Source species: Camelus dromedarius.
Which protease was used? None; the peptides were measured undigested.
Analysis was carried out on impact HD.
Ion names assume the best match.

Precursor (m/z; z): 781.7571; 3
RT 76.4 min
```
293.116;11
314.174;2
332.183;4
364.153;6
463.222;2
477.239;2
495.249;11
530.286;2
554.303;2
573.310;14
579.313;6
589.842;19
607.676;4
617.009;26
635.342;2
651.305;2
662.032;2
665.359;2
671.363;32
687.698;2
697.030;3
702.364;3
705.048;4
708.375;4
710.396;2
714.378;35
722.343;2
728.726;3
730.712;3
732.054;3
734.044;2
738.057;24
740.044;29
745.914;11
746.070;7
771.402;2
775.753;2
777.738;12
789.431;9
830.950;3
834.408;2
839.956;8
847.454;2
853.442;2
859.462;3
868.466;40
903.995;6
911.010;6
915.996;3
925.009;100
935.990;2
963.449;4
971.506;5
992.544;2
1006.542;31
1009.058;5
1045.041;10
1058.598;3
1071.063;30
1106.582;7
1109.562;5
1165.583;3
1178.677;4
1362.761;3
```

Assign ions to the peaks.
int YE	293.12
y3-H2O	314.17
y3	332.18
int YEA	364.15
int GIYE	463.22
y4-H2O	477.24
y4	495.25
b11 2+	589.84
y6	665.36
b14 2+	710.40
b15 2+	745.91
precursor-H2O 3+	775.75
b16 2+	789.43
b17-H2O 2+	830.95
b17 2+	839.96
y8	853.44
b18-H2O 2+	859.46
b18 2+	868.47
b19-H2O 2+	916.00
b19 2+	925.01
b20 2+	1006.54
b21 2+	1071.06
b22 2+	1106.58
y12	1165.58
b11	1178.68
b13	1362.76

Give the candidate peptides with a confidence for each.
YTAKGLFRAAVPSGASTGIYEAL [high]